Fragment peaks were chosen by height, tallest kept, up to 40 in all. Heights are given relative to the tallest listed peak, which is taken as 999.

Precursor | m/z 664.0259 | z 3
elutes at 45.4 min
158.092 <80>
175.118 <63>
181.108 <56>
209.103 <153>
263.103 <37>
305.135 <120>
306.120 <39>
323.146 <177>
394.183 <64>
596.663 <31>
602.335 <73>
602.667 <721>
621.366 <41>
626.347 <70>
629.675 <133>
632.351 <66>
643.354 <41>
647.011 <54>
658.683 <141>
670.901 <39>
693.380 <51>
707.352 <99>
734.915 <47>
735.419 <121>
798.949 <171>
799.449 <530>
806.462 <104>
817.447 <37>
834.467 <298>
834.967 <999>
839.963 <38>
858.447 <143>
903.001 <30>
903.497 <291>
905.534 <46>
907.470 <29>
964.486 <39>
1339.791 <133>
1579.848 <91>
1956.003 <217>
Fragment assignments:
* 175.118 = y1
* 632.351 = y5
* 858.447 = y7
* 1339.791 = y11
* 734.915 = y12²⁺
* 798.949 = y13²⁺
* 834.467 = y14²⁺
* 903.001 = y15²⁺
* 602.335 = y15³⁺
* 323.146 = b3
* 394.183 = b4
* 1579.848 = y13-NH3
* 305.135 = b3-H2O
* 306.120 = b3-NH3
* 158.092 = a2
Peptide: NAHAQEVLLRPEGITWR, 99%
Modifications: none
Elemental formula: C88H140N28O25
Calculated mass: 1989.0544 Da
Precursor error: +0.7 ppm
Backbone bonds with an ion: 8 of 16
Protein match: alpha-glucosidase (SMACR_05780, A0A8S8ZEP9)
Location: 482-498
Protein's organism: Sordaria macrospora
Precursor neutral mass: 1989.056 Da
Order not fixed by the main ion series: N1-A2, V7-R10, P11-E12, G13-W16

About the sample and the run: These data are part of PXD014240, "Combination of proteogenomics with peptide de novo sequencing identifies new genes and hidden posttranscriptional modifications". organism=Sordaria macrospora. Sample conditions: strain: R19027 (wild type); genotype: wild type; genome: PRJNA391581; material: mycelium; time: 7 days; medium: BMM liquid medium; method: trypsin digestion, pH 8. Digestion was done with trypsin.